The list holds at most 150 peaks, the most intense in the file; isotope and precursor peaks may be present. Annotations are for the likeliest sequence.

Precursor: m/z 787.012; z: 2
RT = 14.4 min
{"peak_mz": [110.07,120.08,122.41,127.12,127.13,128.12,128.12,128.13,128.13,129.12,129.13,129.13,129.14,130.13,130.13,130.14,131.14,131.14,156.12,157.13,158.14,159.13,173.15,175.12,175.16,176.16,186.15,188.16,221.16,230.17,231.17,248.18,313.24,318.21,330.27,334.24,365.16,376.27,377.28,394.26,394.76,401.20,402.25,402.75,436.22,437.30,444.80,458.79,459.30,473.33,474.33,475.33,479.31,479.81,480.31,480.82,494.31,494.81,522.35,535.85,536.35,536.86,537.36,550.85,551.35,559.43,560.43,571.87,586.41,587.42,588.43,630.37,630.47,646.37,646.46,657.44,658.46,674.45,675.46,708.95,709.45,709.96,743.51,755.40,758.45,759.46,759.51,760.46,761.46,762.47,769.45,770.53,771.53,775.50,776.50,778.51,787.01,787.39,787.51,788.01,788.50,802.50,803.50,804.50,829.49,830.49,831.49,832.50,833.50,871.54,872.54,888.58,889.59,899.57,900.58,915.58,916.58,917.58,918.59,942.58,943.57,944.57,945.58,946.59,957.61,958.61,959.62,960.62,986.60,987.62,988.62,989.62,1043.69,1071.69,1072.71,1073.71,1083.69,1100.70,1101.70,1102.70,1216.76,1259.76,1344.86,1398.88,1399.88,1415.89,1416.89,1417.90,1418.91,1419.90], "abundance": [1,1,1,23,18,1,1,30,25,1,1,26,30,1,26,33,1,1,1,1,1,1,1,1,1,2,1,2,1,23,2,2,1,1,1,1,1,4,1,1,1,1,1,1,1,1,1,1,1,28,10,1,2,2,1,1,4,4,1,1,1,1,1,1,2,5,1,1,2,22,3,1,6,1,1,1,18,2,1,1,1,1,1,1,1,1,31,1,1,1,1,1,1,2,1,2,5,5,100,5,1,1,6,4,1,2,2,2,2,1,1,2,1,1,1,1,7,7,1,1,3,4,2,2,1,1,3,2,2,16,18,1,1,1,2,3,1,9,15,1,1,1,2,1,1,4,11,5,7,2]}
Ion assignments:
mz,ion
127.12,tag reporter
127.13,tag reporter
128.12,tag reporter
128.12,tag reporter
128.13,tag reporter
128.13,tag reporter
129.12,tag reporter
129.13,tag reporter
129.13,tag reporter
129.14,tag reporter
130.13,tag reporter
130.13,tag reporter
130.14,tag reporter
131.14,tag reporter
131.14,tag reporter
230.17,intact tag
231.17,intact tag M+1
376.27,y1
377.28,y1 M+1
401.20,internal SELA
458.79,b4(2+)
459.30,b4(2+) M+1
473.33,y2
474.33,y2 M+1
475.33,y2 M+2
494.31,b5(2+)
494.81,b5(2+) M+1
550.85,b6(2+)
559.43,a1
560.43,a1 M+1
586.41,y3
587.42,b1
588.43,b1 M+1
646.46,a2
657.44,y4
674.45,b2
675.46,b2 M+1
770.53,y5
775.50,a3
776.50,a3 M+1
787.01,p(2+)
803.50,b3
804.50,b3 M+1
888.58,a4
889.59,a4 M+1
899.57,y6
900.58,y6 M+1
916.58,b4
917.58,b4 M+1
918.59,b4 M+2
959.62,a5
960.62,a5 M+1
986.60,y7
987.62,b5
988.62,b5 M+1
989.62,b5 M+2
1072.71,a6
1100.70,b6
First choice: (+229.16)-K(+229.16)SELAIPK(+229.16) [almost certain, 99%]
PTMs: a TMT 6/10/11-plex tag on the N-terminus, a TMT 6/10/11-plex tag on K1 and a TMT 6/10/11-plex tag on K8; Chemical formula: C64[13C]12H132N13[15N]3O18; Calculated monoisotopic mass: 1572.0219 Da; Matched intensity: 59%; Bond coverage: 7 of 7; Measured neutral mass: 1572.009 Da; Residues whose order the peaks leave open: none

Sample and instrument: The digest was prepared with trypsin. Fragmentation used: HCD.